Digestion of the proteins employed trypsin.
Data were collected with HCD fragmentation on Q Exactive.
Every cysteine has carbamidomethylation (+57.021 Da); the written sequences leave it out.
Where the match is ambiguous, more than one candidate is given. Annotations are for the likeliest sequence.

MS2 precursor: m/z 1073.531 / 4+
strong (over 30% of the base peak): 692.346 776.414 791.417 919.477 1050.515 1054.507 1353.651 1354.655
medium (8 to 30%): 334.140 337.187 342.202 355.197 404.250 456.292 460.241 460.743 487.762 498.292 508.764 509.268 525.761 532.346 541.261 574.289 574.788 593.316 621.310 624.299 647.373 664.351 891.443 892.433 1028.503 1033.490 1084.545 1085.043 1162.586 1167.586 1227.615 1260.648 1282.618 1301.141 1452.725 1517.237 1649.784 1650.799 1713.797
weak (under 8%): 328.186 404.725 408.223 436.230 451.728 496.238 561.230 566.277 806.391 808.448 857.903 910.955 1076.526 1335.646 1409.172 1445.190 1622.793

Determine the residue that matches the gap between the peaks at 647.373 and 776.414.
gap=129.041; residue=glutamate (E); residue mass=129.043

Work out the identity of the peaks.
ion	m/z
y4	404.250
y5	532.346
y6	647.373
y7	776.414
y8	891.443
y9	1054.507
y10	1167.586
y11	1282.618
y12	1353.651
y13	1452.725
y15	1713.797
y19 2+	1084.545
y21 2+	1162.586
b6	621.310
b7	692.346
b8	791.417
b9	919.477
b9 2+	460.241
b10	1050.515
b10 2+	525.761
b11 2+	574.289
b12	1260.648
y12-H2O	1335.646
b9-NH3 2+	451.728
b10-NH3	1033.490
a6	593.316
a7	664.351
internal-VID	328.186
internal-FEG	334.140
internal-IDL	342.202
internal-PIGS	355.197
internal-HAVQ	436.230
internal-PIGSAD	541.261
b9 2+ M+1	460.743
b11 2+ M+1	574.788
y19 2+ M+1	1085.043
y12 M+1	1354.655

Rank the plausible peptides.
LNANAHAVQMPIGSADTFEGVIDLINM(+15.99)VADIYDEDKLGSK, probability 0.99

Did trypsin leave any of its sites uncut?
Cleavage was missed after K36, for a total of 1.